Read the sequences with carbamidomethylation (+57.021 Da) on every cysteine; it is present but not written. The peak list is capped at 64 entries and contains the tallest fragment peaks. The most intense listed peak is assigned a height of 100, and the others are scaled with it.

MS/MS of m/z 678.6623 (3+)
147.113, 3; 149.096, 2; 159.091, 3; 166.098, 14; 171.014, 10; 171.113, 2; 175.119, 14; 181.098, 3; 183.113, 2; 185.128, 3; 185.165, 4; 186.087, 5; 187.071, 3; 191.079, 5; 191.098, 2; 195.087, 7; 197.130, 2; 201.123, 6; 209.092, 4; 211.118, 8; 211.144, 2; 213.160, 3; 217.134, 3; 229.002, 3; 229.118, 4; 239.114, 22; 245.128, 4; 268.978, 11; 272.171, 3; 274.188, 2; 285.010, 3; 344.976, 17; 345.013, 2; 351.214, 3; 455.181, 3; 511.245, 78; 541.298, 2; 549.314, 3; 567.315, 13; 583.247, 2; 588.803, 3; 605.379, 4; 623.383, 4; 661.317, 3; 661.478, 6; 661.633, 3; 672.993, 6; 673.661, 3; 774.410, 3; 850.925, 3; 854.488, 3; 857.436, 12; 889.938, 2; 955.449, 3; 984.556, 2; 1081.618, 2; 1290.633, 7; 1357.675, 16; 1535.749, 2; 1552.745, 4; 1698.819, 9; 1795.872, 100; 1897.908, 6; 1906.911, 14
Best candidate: HTPFFNNYRPQFYFR
Confidence: high
Modified residues: none; Molecular formula: C99H128N26O22; Error: -2.2 ppm; Explained intensity: 36%; Bonds covered: 6 of 14; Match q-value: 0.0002; Protein match: Elongation factor Tu (tuf2, A0ABY3Z539); Protein positions: 323-337; Protein's organism: Streptomyces rimosus; Residues whose order the peaks leave open: H1-T2, F4-N6, Y8-R9, P10-F14
Fragment matches:
y1 175.119
y6 857.436
y8^2 588.803
y9 1290.633
y12 1698.819
y13 1795.872
b2 239.114
a2 211.118
parent-NH3^3 672.993

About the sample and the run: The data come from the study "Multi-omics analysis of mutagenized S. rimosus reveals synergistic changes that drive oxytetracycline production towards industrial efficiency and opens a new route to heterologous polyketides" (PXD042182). Sample origin: Streptomyces rimosus subsp. rimosus. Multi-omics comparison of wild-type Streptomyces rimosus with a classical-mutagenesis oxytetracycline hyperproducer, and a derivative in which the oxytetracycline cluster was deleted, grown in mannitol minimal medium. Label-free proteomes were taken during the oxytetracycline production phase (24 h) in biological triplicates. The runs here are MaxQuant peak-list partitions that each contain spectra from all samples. Experimental condition: material: cells. The protein sample was treated with trypsin for digestion. Tandem mass spectra were obtained on Q Exactive HF. Peaks come from MaxQuant's processed lists, in which most multiply charged fragments are given as 1+.